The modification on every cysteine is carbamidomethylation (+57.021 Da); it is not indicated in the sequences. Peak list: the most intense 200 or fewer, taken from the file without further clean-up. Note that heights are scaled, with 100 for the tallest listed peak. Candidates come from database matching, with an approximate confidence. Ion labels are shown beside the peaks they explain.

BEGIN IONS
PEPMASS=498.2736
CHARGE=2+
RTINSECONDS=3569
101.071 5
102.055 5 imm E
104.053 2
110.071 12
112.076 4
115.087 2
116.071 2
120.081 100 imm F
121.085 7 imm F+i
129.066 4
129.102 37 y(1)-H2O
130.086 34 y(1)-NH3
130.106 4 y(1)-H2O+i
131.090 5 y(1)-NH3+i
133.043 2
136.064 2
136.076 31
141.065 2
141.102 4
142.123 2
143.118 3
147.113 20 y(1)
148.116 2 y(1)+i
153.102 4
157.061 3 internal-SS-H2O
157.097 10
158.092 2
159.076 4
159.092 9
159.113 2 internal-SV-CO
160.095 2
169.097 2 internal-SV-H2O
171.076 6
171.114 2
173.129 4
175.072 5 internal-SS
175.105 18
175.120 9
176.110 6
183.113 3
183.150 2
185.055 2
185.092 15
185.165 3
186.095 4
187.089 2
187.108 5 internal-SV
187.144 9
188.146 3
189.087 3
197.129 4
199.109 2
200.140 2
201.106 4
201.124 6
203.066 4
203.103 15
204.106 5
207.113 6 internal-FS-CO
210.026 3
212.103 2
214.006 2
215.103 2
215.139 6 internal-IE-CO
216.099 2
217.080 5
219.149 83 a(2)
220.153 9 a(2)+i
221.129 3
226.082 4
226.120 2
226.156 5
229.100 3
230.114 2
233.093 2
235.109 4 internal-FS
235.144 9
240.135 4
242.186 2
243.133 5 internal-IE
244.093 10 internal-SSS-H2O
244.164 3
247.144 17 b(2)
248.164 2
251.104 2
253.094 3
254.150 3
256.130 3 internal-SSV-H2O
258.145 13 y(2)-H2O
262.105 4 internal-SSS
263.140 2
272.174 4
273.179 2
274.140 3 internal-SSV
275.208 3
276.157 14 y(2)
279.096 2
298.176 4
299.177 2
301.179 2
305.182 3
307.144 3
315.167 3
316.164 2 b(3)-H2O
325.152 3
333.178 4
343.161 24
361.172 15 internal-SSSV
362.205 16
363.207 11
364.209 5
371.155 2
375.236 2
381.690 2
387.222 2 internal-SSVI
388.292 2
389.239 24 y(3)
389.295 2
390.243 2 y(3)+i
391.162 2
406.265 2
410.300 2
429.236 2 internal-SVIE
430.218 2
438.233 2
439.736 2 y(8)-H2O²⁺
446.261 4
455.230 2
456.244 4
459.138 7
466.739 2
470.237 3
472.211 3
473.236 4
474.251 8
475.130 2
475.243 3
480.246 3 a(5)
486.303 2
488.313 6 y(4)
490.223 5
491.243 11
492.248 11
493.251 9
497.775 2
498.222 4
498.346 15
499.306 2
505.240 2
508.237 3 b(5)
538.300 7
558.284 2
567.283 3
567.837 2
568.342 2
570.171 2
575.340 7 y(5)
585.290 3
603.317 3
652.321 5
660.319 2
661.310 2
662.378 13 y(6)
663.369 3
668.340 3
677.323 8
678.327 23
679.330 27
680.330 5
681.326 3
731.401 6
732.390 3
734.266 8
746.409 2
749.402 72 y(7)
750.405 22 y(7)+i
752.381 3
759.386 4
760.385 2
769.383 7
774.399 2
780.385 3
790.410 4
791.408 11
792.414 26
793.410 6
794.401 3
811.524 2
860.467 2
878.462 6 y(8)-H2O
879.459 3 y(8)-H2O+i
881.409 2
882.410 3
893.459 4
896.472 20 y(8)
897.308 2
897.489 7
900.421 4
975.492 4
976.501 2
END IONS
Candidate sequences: {"VFSSSVIEK": "almost certain"}
Modifications: none
Molecular formula: C45H74N10O15
Precursor mass error: -0.9 ppm
Backbone bonds with an ion: 8 of 8
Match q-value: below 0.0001
Protein: TLDc domain-containing protein (DPMN_152246, A0A9D4FLG5)
Residues: 399-407
Observed mass: 994.533 Da
Order taken from the database: none
Likely interfering peptide: TTLWEGGTK (2+, m/z 496.76): b(2) 203.103, y(3) 305.182, y(4) 362.205, y(5) 491.243, y(6) 677.323, y(7) 790.410

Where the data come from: The sample was prepared from Dreissena rostriformis bugensis. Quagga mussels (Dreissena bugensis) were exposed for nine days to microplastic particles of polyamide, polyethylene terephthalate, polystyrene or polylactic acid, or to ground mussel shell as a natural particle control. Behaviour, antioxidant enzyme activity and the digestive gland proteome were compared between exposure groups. Sample details: material: digestive gland. Cleaved with trypsin. Mass spectrometer used: Q Exactive HF-X.